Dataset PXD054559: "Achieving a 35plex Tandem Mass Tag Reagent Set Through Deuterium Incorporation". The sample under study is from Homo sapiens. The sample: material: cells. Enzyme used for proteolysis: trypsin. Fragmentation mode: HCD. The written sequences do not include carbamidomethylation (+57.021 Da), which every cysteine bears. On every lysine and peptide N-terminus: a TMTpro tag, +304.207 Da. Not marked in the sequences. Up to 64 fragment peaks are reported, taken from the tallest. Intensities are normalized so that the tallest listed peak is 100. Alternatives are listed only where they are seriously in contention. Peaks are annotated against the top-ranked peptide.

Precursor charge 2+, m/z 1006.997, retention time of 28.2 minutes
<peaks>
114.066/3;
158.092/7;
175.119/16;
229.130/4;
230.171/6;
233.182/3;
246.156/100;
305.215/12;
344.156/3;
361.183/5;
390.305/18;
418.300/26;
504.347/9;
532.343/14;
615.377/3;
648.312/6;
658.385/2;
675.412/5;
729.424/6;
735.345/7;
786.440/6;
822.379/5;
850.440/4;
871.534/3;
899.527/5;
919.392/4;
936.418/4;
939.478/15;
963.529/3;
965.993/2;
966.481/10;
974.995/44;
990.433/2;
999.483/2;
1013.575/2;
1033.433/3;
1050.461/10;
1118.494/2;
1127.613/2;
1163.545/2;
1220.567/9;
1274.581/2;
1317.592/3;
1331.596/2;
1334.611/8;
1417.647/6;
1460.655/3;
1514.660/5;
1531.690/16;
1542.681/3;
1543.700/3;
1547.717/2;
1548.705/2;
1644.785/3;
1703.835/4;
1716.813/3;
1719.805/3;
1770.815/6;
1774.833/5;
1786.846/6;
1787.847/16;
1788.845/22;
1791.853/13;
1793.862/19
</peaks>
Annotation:
| m/z | ion |
|---|---|
| 175.119 | y1 |
| 246.156 | y2 |
| 361.183 | y3 |
| 648.312 | y6 |
| 735.345 | y7 |
| 822.379 | y8 |
| 936.418 | y9 |
| 1050.461 | y10 |
| 1163.545 | y11 |
| 1220.567 | y12 |
| 1334.611 | y13 |
| 418.300 | b1 |
| 532.343 | b2 |
| 850.440 | b5 |
| 963.529 | b6 |
| 158.092 | y1-NH3 |
| 229.130 | y2-NH3 |
| 344.156 | y3-NH3 |
| 919.392 | y9-NH3 |
| 1033.433 | y10-NH3 |
| 1317.592 | y13-NH3 |
| 1417.647 | y14-CH4SO |
| 1531.690 | y15-CH4SO |
| 615.377 | b3-CH4SO |
| 729.424 | b4-CH4SO |
| 786.440 | b5-CH4SO |
| 899.527 | b6-CH4SO |
| 1013.575 | b7-CH4SO |
| 1127.613 | b8-CH4SO |
| 1703.835 | b14-CH4SO |
| 390.305 | a1 |
| 504.347 | a2 |
| 974.995 | p-CH4SO++ |
| 305.215 | cleaved tag |
Best match: INM[+15.9949]NGINNSSGMVDAR
Assignment confidence: 99%
Mods: oxidation on M3
Formula: C74[13C]7H138N24[15N]2O29S2
Theoretical neutral mass: 2011.9740 Da
Matched intensity: 68%
Backbone bonds with an ion: 13 of 15
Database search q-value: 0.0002
Source protein: Ubiquitin-conjugating enzyme E2 variant 2 (UBE2V2, Q15819)
Species: Homo sapiens